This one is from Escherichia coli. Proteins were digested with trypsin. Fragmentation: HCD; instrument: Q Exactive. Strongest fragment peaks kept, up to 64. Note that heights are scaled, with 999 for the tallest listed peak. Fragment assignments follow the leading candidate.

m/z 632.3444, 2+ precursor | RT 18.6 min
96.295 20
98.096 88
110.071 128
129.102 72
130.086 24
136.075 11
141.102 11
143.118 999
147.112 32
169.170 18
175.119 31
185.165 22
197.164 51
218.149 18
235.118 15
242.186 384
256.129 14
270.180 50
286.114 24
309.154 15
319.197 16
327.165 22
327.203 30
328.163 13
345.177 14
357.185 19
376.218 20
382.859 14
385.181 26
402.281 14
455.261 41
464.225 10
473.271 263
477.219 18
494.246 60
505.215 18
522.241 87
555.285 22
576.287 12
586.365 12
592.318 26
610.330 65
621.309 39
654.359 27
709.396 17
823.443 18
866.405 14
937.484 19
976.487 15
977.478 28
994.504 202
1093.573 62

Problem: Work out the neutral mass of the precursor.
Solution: Subtract 1.00728 from the m/z and multiply the result by 2: 1262.674 Da.

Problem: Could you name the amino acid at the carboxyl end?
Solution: Lysine (K)

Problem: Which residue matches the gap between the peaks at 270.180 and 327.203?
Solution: Observed difference: 57.023. Matching residue: glycine (G). Residue mass: 57.021.

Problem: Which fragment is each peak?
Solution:
147.112  y1 +K
218.149  y2 +A
319.197  y3 +T
376.218  y4 +G
473.271  y5 +P
610.330  y6 +H
709.396  y7 +V
823.443  y8 +N
937.484  y9 +N
994.504  y10 +G
1093.573  y11 +V
270.180  b2 +[Carbamidomethyl]-IV
327.203  b3 +G
555.285  b5 +NN
654.359  b6 +V
129.102  y1-H2O
130.086  y1-NH3
455.261  y5-H2O
592.318  y6-H2O
976.487  y10-H2O
977.478  y10-NH3
143.118  a1
242.186  a2
235.118  HP internal
256.129  PGT internal
286.114  GNN internal
327.165  PGTA internal
328.163  NNV internal
385.181  VGNN internal
110.071  Imm-H

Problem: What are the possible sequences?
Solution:
- [Carbamidomethyl]-IVGNNVHPGTAK	0.90

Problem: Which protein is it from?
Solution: Peptidase T (pepT, P65804), residues 217 to 228.

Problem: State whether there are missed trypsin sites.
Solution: No missed cleavages.

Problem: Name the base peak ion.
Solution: The ion observed at m/z 143.118 is a1. It represents the first residue (I), charge 1+, minus CO.

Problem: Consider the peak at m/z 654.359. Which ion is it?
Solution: The m/z 654.359 peak is b6, meaning the first 6 residues (IVGNNV), charge 1+.